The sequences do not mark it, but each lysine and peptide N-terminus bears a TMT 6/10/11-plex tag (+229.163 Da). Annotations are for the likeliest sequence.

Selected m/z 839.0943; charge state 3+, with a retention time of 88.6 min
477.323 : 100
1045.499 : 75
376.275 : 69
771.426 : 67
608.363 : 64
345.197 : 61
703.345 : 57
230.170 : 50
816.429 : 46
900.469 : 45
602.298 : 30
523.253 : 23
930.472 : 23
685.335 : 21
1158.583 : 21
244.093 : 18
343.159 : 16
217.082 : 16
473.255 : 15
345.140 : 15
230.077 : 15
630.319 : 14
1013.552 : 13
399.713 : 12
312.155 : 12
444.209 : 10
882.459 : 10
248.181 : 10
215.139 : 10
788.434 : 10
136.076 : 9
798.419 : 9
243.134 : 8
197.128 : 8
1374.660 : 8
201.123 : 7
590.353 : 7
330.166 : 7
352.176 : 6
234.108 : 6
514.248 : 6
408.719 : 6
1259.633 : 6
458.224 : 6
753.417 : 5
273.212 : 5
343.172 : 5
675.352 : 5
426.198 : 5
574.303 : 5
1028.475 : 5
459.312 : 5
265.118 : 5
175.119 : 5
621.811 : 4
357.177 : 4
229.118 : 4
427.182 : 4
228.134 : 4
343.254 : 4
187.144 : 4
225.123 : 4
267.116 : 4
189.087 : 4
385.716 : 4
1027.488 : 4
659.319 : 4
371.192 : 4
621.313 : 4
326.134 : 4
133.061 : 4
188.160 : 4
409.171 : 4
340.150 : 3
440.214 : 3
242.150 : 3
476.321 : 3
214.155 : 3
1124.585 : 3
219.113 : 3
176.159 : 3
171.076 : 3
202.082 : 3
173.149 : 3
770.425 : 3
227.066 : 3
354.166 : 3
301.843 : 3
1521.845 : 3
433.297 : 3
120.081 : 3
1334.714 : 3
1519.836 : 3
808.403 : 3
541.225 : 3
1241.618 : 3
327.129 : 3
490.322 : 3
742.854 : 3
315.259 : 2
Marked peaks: immonium Y at 136.08 | TI-CO internal at 187.14 | TD-CO internal at 189.09 | TI-H2O internal at 197.13 | DL-CO internal at 201.12 | ND-CO internal at 202.08 | QL-CO internal at 214.16 | TI internal at 215.14 | TD internal at 217.08 | LE-H2O internal at 225.12 | IN internal at 228.13 | DL internal at 229.12 | ND internal at 230.08 | intact tag at 230.17 | QL internal at 242.15 | LE internal at 243.13 | DQ internal at 244.09 | DLT-H2O internal at 312.16 | TDQ-H2O internal at 327.13 | DLT internal at 330.17 | IND internal at 343.16 | TDQ internal at 345.14 | b1 at 345.20 | DQL internal at 357.18 | QLE internal at 371.19 | y1 at 376.28 | TIND internal at 444.21 | ETIN internal at 458.22 | y2-H2O at 459.31 | b2 at 473.26 | y2 at 477.32 | a3 at 574.30 | y3-H2O at 590.35 | b3 at 602.30 | y3 at 608.36 | a4 at 675.35 | b4-H2O at 685.34 | b4 at 703.35 | y4-H2O at 753.42 | y4 at 771.43 | a5 at 788.43 | b5-H2O at 798.42 | b5 at 816.43 | y5-H2O at 882.46 | y5 at 900.47 | b6 at 930.47 | y6 at 1013.55 | b7-H2O at 1027.49 | b7-NH3 at 1028.48 | b7 at 1045.50 | y7-NH3 at 1124.59 | b8 at 1158.58 | b9-H2O at 1241.62 | b9 at 1259.63 | b10 at 1374.66
Best match: N[+0.9840]QETINDLTDQLEYMTK
Confidence: firm, 99%
Competing matches: none close
PTMs: deamidation on N1; Formula: C102[13C]8H177N23[15N]2O39S; Theoretical neutral mass: 2514.2565 Da; Backbone bonds with an ion: 16 of 16; Protein: Paramyosin (A0A286QYA2); Location: 118-134; Stretches of unproven order: none

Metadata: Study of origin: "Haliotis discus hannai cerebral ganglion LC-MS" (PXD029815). The biological source of the sample is Haliotis discus hannai. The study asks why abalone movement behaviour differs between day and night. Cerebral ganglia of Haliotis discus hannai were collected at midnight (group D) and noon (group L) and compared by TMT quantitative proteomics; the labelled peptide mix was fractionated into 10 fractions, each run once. The sample: run type: fraction series; material: cerebral ganglion; time of day: 00:00 (group D) and 12:00 (group L) mixed in TMT set. The peptides come from proteins digested with trypsin. Tandem mass spectra were obtained on LTQ FT by means of HCD fragmentation.